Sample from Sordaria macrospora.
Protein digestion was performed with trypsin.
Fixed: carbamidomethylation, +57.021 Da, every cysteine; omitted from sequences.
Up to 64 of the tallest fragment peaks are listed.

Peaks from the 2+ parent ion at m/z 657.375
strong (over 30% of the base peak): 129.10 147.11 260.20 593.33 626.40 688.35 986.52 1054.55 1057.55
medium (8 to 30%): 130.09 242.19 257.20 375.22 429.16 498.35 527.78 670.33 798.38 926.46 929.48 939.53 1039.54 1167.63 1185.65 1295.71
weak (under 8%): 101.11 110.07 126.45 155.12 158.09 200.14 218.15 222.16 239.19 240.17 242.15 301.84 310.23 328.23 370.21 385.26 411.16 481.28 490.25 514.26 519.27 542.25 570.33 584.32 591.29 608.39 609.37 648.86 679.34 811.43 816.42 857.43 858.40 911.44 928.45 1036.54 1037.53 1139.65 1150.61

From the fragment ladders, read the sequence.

Precursor m/z 657.375 at 2+ works out to 1312.735 Da neutral mass.

From a start of water plus a proton (19.018), the y ions read from the C-terminal end:
y1 147.11: +128.09 = K
y2 260.20: +113.09 = L/I
y3 375.22: +115.02 = D
y4 490.25: +115.03 = D
y6 688.35: +198.10 = perhaps P + T (order unknown)
y7 816.42: +128.07 = Q
y9 986.52: +170.10 = perhaps A + V, or G + L/I (order unknown)
y10 1057.55: +71.03 = A
y11 1185.65: +128.10 = K
Final y -> MH+: 128.09 = K

The b series goes from the N-terminus, and its starting value is a proton (1.007):
b2 257.20: +256.19 = perhaps K + K
b3 328.23: +71.03 = A
b4 385.26: +57.03 = G
b6 626.40: +241.14 = perhaps L/I + Q (order unknown)
b? 939.53: +313.13 = an unassigned stretch
b? 1054.55: +115.02 = D
b? 1167.63: +113.08 = L/I
Final b -> MH+ less water: 128.10 = K

From b 385.26, y 816.42 and the neutral mass: 113.07 = L/I

Putting the steps together: KKAGLQ[198.10]DDLK. This is not a full sequence. Each L may be isoleucine.

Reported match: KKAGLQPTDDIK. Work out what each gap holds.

- PT: calculated 198.100, observed 198.10
Whole peptide: calculated 1312.735 Da, measured 1312.735.

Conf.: 99%
Fragment annotation:
101.11 → a(1)
129.10 → y(1)-H2O
130.09 → y(1)-NH3
147.11 → y(1)
200.14 → internal KA
239.19 → b(2)-H2O
240.17 → b(2)-NH3
242.15 → internal LQ
242.19 → y(2)-H2O
257.20 → b(2)
260.20 → y(2)
310.23 → b(3)-H2O
328.23 → b(3)
370.21 → internal AGLQ
375.22 → y(3)
385.26 → b(4)
429.16 → internal PTDD
490.25 → y(4)
519.27 → b(10)-NH3 2+
527.78 → b(10) 2+
542.25 → internal PTDDI
584.32 → b(11) 2+
593.33 → y(11) 2+
608.39 → b(6)-H2O
609.37 → b(6)-NH3
626.40 → b(6)
648.86 → precursor-NH3 2+
670.33 → y(6)-H2O
688.35 → y(6)
816.42 → y(7)
939.53 → b(9)
986.52 → y(9)
1036.54 → b(10)-H2O
1037.53 → b(10)-NH3
1039.54 → y(10)-H2O
1054.55 → b(10)
1057.55 → y(10)
1139.65 → a(11)
1150.61 → b(11)-NH3
1167.63 → b(11)
1185.65 → y(11)